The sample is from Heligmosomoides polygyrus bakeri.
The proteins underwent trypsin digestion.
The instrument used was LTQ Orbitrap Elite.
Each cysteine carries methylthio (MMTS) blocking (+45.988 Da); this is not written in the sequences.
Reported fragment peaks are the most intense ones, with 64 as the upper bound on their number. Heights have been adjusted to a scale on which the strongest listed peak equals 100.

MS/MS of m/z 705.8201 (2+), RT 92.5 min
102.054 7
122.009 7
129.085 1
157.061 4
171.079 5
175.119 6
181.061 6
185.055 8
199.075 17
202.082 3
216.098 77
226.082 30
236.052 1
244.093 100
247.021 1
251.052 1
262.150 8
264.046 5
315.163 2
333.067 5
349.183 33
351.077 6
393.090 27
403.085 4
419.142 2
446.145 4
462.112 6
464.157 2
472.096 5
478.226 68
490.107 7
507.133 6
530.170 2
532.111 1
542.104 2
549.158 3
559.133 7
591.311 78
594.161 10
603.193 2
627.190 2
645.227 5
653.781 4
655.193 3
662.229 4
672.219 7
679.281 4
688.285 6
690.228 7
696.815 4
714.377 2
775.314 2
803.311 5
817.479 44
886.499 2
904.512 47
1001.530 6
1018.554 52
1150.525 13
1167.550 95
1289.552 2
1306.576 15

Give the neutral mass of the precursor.
Taking the proton mass 1.00728 off the m/z and then multiplying by 2 gives 1409.626 Da.

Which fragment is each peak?
imm. E	102.05
y1	175.12
int NS	202.08
a2	216.10
b2-H2O	226.08
int CN-CO	236.05
b2	244.09
y2	262.15
int CN	264.05
int CNS-H2O	333.07
y3	349.18
int CNS	351.08
b3	393.09
y4	478.23
b4-NH3	490.11
b4	507.13
y5	591.31
b5	594.16
b6-NH3	690.23
precursor-H2O(2+)	696.82
b7-NH3	803.31
y7	817.48
y8-H2O	886.50
y8	904.51
y9-NH3	1001.53
y9	1018.55
y10-NH3	1150.53
y10	1167.55

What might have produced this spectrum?
NECNSLLIESSR
Estimated confidence: 99%